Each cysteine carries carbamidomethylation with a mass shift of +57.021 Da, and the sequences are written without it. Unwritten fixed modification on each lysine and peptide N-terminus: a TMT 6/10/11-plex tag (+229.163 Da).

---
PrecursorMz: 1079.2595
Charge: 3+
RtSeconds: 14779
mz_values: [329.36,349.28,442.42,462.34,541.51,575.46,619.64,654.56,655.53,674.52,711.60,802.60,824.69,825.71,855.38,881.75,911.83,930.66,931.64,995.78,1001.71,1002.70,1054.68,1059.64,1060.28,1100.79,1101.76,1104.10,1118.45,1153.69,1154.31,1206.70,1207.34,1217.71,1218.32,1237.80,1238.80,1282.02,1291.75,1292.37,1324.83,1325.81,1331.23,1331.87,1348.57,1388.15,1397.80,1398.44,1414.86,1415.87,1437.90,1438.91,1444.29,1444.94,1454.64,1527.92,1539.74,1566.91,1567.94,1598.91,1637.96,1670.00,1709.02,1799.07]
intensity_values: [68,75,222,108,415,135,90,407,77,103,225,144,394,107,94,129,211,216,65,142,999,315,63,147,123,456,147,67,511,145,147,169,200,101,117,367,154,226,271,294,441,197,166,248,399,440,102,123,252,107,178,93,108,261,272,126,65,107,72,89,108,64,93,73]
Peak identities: b1 at 329.36, y3 at 349.28, b2 at 442.42, y4 at 462.34, b3 at 541.51, y5 at 575.46, y11++ at 619.64, b4 at 654.56, b4 13C at 655.53, y6 at 674.52, b5 at 711.60, y7 at 802.60, b6 at 824.69, b6 13C at 825.71, y16++ at 855.38, b7 at 881.75, y17++ at 911.83, y8 at 930.66, y8 13C at 931.64, b8 at 995.78, y9 at 1001.71, y9 13C at 1002.70, b19-H2O++ at 1059.64, y10 at 1100.79, y10 13C at 1101.76, b20++ at 1118.45, b21++ at 1153.69, y23++ at 1206.70, b22++ at 1217.71, y11 at 1237.80, y11 13C at 1238.80, b23++ at 1282.02, y25++ at 1291.75, y12 at 1324.83, y12 13C at 1325.81, b24++ at 1331.23, y26++ at 1348.57, b25++ at 1388.15, y27++ or b12-NH3 at 1397.80, b12 at 1414.86, b12 13C at 1415.87, y13 at 1437.90, y13 13C at 1438.91, b26++ at 1444.29, y28++ at 1454.64, b13 at 1527.92, y14 at 1566.91, y14 13C at 1567.94, b14 at 1598.91, y15 at 1637.96, b15 at 1670.00, y16 at 1709.02, b16 at 1799.07
Best match: VLVIGLGNSGCDIAAELSHVAQQVIISSR [confident, 99%]
Molecular formula: C137[13C]4H240N39[15N]O44S | Monoisotopic mass: 3234.7597 Da | Matched intensity: 86% | Species: Rattus norvegicus | Observed mass: 3234.757 Da | Order not shown by the fragments: S9-D12, S27-R29

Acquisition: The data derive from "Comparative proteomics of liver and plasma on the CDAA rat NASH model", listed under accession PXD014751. Sampled organism(s): Rattus norvegicus. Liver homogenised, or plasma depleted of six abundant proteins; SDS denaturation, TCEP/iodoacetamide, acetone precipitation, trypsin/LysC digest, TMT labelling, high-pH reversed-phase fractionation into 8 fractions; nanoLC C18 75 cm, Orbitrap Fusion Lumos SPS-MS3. Recorded for this sample: strain: Han Wistar (RjHan:WI); time: 12 weeks on diet; diet: CDAA and CSAA animals mixed in one TMT plex. Proteins were subjected to digestion with trypsin. MS2 spectra: CID, acquired on Orbitrap Fusion Lumos. Low-resolution MS/MS; allow 0.5 m/z on fragment masses.